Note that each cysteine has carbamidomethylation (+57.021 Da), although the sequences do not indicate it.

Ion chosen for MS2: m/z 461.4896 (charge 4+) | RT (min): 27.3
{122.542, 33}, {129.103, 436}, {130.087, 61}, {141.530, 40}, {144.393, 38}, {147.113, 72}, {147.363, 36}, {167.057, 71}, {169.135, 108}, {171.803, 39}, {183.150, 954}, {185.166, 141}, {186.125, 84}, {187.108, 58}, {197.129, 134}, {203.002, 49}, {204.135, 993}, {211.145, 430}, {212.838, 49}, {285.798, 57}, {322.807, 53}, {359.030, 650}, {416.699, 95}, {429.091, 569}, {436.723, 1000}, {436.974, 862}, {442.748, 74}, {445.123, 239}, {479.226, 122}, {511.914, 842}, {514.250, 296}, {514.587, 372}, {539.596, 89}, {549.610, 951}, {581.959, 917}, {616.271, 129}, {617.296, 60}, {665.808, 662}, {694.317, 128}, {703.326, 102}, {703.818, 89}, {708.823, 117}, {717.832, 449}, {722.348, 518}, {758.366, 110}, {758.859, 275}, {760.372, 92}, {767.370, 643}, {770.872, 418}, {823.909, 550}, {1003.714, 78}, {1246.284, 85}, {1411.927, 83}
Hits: {"VPLVSTREEDRNQDGK": "90%"}
Intensity explained: 69%; Bonds covered: 7 of 15; Protein match: Transmembrane protein 231 (TMEM231, Q9H6L2); Protein's organism: Homo sapiens; Neutral mass: 1841.929 Da
Peak identities:
ion	m/z
y15++++	436.723
y2+	204.135
internal-PL-CO	183.150
y14+++	549.610
y15+++	581.959
y15++++ iso1	436.974
y13+++	511.914
y11-NH3++	665.808
y13++	767.370
y14++	823.909
y12++	717.832
y1-H2O+	129.103
internal-PL	211.145
y13-NH3++	758.859
b2+	197.129
y12-H2O++	708.823
y13-H2O++	758.366
a2+	169.135
y7++	416.699
y2-H2O+	186.125
y1+	147.113
y1-NH3+	130.087
y2-NH3+	187.108

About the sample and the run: Sample origin: Homo sapiens. The proteins had been digested by trypsin. The technique used to fragment the peptides was HCD.